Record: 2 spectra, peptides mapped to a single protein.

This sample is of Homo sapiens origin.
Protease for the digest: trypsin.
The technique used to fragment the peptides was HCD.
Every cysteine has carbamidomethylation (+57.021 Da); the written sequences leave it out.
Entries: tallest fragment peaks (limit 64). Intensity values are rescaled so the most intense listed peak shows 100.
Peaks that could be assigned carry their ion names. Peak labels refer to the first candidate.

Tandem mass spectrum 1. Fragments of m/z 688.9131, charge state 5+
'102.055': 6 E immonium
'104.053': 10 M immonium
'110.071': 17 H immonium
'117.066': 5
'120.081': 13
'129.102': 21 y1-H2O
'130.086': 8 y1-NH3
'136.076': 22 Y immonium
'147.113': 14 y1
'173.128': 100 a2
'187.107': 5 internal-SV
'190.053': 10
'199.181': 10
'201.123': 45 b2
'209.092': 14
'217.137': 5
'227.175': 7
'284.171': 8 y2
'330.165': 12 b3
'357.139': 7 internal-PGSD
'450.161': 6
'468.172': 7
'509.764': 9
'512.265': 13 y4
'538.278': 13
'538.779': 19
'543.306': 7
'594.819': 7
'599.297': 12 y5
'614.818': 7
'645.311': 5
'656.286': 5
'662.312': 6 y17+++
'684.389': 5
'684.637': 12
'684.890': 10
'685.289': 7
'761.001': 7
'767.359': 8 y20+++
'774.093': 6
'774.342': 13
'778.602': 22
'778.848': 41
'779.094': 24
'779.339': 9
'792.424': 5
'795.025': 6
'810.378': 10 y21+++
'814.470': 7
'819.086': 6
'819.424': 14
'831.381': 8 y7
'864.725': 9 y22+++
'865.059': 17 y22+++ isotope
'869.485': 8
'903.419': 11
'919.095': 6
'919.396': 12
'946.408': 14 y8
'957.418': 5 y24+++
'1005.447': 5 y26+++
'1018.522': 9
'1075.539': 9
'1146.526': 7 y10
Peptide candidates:
- SIEPGSDYYELSDTRESVHESIDTMSPMHK (prob. 99%)

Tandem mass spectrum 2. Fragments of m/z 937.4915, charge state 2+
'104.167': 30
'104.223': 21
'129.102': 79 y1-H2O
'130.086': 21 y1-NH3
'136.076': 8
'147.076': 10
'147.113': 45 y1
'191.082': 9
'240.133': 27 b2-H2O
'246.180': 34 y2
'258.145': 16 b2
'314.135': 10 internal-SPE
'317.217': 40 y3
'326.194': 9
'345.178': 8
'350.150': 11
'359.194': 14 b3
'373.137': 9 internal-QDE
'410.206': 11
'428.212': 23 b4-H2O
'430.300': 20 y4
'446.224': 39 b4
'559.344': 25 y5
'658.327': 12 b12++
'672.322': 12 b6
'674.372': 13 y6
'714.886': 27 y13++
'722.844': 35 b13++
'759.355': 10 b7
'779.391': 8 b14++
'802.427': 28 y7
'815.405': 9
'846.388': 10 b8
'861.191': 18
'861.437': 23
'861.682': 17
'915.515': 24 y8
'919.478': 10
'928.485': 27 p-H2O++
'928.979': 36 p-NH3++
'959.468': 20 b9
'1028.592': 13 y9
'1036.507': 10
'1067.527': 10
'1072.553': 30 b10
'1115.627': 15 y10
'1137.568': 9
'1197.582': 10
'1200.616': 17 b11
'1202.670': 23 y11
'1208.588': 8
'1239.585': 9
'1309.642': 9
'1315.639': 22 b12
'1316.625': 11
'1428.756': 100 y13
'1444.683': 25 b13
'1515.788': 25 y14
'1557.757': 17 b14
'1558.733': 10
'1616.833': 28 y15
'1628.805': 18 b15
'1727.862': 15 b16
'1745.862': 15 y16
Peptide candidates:
- KETSPESSLIQDEIAVK (prob. 99%)

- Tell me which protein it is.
  Microtubule-associated protein 2 (MAP2, P11137).